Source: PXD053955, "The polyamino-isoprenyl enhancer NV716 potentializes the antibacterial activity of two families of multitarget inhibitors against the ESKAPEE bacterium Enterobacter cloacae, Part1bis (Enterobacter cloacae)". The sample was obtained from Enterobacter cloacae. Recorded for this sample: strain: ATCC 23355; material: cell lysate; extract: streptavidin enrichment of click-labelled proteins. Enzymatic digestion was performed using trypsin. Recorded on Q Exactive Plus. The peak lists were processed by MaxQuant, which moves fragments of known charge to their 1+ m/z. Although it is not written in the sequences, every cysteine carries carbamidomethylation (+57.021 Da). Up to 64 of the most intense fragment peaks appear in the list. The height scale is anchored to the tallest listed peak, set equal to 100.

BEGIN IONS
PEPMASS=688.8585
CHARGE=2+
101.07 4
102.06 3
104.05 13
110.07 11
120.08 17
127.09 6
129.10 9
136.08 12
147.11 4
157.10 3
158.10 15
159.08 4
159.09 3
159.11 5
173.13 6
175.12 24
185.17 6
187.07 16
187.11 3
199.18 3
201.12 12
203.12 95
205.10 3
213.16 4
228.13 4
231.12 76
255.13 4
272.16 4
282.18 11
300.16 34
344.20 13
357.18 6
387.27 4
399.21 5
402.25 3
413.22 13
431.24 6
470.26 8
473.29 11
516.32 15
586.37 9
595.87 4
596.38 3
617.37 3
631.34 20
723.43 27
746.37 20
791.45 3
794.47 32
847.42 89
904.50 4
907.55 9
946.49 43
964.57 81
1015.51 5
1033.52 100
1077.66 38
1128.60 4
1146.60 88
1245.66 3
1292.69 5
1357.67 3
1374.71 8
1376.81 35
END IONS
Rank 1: MVLSVTDDELVR
How sure: 99%
Modified residues: none; Calculated monoisotopic mass: 1375.7017 Da; Intensity explained: 56%; Bonds covered: 8 of 11; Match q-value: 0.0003; Measured neutral mass: 1375.702 Da
Fragment ions: [(175.12, "y1"), (387.27, "y3"), (516.32, "y4"), (847.42, "y7"), (946.49, "y8"), (1033.52, "y9"), (1146.60, "y10"), (1245.66, "y11"), (231.12, "b2"), (344.20, "b3"), (431.24, "b4"), (1015.51, "y9-H2O"), (1128.60, "y10-H2O"), (413.22, "b4-H2O"), (203.12, "a2"), (159.11, "SV-CO internal"), (173.13, "LS-CO internal"), (185.17, "VL-CO internal"), (187.11, "SV internal"), (201.12, "LS internal"), (213.16, "VL internal"), (102.06, "immonium E"), (104.05, "immonium M")]